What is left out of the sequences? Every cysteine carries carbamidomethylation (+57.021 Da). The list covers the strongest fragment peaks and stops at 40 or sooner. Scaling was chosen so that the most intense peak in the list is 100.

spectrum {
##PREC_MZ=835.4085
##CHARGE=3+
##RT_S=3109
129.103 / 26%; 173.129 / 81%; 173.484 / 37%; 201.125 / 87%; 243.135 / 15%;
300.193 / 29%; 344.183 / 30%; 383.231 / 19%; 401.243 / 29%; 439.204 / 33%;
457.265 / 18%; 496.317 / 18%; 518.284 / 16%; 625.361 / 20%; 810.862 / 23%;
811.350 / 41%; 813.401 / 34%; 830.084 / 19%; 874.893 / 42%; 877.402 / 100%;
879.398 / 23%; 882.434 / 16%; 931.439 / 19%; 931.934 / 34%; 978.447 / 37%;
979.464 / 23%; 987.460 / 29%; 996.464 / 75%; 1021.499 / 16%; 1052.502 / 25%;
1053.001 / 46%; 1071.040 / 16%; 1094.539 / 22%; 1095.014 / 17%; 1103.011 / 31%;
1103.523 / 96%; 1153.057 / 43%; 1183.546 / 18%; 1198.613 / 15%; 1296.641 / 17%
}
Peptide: SLVTLEIKPWDDETPM(ox)DELEK (0.90)
Explained intensity: 59%
Bonds covered: 8 of 20
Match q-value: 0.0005
Observed mass: 2503.204 Da
Ions assigned: 518.284 (y4), 877.402 (y7), 439.204 (y7^2), 978.447 (y8), 874.893 (y14^2), 931.439 (y15^2), 1052.502 (y17^2), 1103.011 (y18^2), 201.125 (b2), 300.193 (b3), 401.243 (b4), 129.103 (y1-H2O), 813.401 (y7-CH4SO), 383.231 (b4-H2O), 496.317 (b5-H2O), 625.361 (b6-H2O), 173.129 (a2), 243.135 (int LE), 344.183 (int TLE), 457.265 (int TLEI), 931.934 (y15^2+i), 1053.001 (y17^2+i)

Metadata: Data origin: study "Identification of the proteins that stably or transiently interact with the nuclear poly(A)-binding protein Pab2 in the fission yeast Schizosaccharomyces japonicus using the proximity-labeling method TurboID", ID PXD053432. The sample derives from Schizosaccharomyces japonicus. Experimental condition: material: vegetative cells; genotype: parental strain (untagged); treatment: no bait (parental control); extract: streptavidin enrichment of biotinylated proteins. For digestion, trypsin was used. Mass spectrometer: Orbitrap Fusion. Fragmentation method: HCD.